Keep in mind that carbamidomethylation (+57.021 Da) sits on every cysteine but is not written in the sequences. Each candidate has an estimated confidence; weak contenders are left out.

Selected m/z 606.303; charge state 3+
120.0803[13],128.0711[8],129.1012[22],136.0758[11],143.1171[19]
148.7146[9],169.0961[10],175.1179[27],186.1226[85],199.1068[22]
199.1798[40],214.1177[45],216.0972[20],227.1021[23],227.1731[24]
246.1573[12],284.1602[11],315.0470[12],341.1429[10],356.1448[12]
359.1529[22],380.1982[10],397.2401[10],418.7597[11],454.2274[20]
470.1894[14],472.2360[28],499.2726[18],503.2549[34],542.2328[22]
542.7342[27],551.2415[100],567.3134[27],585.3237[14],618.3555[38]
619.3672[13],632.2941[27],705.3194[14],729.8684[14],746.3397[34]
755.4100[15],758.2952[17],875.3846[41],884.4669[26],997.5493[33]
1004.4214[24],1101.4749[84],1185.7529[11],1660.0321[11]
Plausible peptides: {"LLSTSTIPEENEEQAR": "almost certain"}
Modifications: none
Molecular formula: C75H125N21O31
From protein: Signal recognition particle 14 kDa protein (CELE_F25G6.9, O16928)
Position in protein: 535-550
Taxon: Caenorhabditis elegans
Explained peaks:
120.0803[13] = ?,128.0711[8] = ?,129.1012[22] = ?,136.0758[11] = ?,143.1171[19] = ?
148.7146[9] = ?,169.0961[10] = ?,175.1179[27] = y1,186.1226[85] = ?,199.1068[22] = internal-PE-CO
199.1798[40] = a2,214.1177[45] = ?,216.0972[20] = ?,227.1021[23] = internal-PE,227.1731[24] = b2
246.1573[12] = y2,284.1602[11] = ?,315.0470[12] = ?,341.1429[10] = ?,356.1448[12] = internal-PEE
359.1529[22] = ?,380.1982[10] = ?,397.2401[10] = b4-H2O,418.7597[11] = ?,454.2274[20] = ?
470.1894[14] = internal-PEEN,472.2360[28] = ?,499.2726[18] = ?,503.2549[34] = y4,542.2328[22] = y9-H2O++
542.7342[27] = y9-H2O++ 13C,551.2415[100] = y9++,567.3134[27] = ?,585.3237[14] = b6-H2O,618.3555[38] = ?
619.3672[13] = ?,632.2941[27] = y5,705.3194[14] = ?,729.8684[14] = ?,746.3397[34] = y6
755.4100[15] = ?,758.2952[17] = ?,875.3846[41] = y7,884.4669[26] = ?,997.5493[33] = ?
1004.4214[24] = y8,1101.4749[84] = y9,1185.7529[11] = ?,1660.0321[11] = ?

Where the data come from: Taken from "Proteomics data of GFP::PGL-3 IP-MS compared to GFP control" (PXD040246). The sample derives from Caenorhabditis elegans. Conditions of this sample: material: embryos; treatment: heat stress (26 °C); extract: GFP-Trap immunoprecipitation. The proteins were cleaved with trypsin. The fragmentation method was HCD, and the measurements were made on Orbitrap Exploris 480.